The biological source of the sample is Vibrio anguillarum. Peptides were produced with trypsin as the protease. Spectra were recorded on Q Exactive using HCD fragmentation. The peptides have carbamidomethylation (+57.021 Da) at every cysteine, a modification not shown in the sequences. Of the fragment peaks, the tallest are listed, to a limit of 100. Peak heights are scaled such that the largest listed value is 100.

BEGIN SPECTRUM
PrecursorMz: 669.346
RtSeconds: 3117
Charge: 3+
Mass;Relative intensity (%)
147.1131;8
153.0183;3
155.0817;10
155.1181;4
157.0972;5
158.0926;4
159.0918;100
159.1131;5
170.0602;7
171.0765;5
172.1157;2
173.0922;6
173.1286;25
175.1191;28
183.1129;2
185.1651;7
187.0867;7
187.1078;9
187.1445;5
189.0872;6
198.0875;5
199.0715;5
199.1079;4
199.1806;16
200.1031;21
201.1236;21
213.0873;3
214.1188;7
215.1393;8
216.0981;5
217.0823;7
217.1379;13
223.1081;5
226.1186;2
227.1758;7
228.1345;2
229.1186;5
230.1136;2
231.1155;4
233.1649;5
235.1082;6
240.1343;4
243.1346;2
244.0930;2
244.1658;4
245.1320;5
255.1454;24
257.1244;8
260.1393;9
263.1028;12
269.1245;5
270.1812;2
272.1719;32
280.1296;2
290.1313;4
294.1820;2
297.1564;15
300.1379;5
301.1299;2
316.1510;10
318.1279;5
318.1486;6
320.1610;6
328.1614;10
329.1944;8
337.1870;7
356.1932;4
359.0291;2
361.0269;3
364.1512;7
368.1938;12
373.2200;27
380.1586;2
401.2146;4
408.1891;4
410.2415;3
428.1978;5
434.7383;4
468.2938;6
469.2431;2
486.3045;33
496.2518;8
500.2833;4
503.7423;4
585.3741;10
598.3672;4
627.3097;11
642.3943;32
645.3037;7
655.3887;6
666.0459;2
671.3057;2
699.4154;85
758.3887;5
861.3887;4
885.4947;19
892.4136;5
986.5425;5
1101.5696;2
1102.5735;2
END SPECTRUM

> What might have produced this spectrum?
AGAQSVMIFDTWGGVLTPR
Posterior probability: 0.99
Other contenders: -

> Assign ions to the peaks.
157.10 [GV internal], 158.09 [y1-NH3], 159.09 [imm. W], 159.11 [SV-CO internal], 175.12 [y1], 187.11 [SV internal], 187.14 [LT-CO internal], 189.09 [DT-CO internal], 198.09 [QS-H2O internal], 199.07 [DT-H2O internal], 199.11 [TP internal], 200.10 [b3], 214.12 [GGV internal], 215.14 [LT internal], 216.10 [QS internal], 217.08 [DT internal], 217.14 [MI-CO internal], 231.12 [VM internal], 235.11 [FD-CO internal], 245.13 [MI internal], 255.15 [y2-NH3], 257.12 [GAQ internal], 263.10 [FD internal], 270.18 [GVL internal], 272.17 [y2], 300.14 [SVM-H2O internal], 301.13 [WGG internal], 318.15 [SVM internal], 328.16 [b4], 356.19 [y3-NH3], 364.15 [FDT internal], 373.22 [y3], 434.74 [y8-NH3^2+], 468.29 [y4-H2O], 486.30 [y4], 496.25 [b6-H2O], 585.37 [y5], 642.39 [y6], 645.30 [b7], 699.42 [y7], 758.39 [b8], 885.49 [y8], 986.54 [y9], 1101.57 [y10], 1102.57 [y10 iso1]

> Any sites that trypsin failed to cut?
Zero.

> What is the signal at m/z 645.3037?
mz=645.3037; ion=b7; description=the first 7 residues (AGAQSVM), charge 1+

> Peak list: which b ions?
b3, b4, b7 and b8.

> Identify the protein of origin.
Uroporphyrinogen decarboxylase (hemE, A0ABD4QZG1), residues 199 to 217.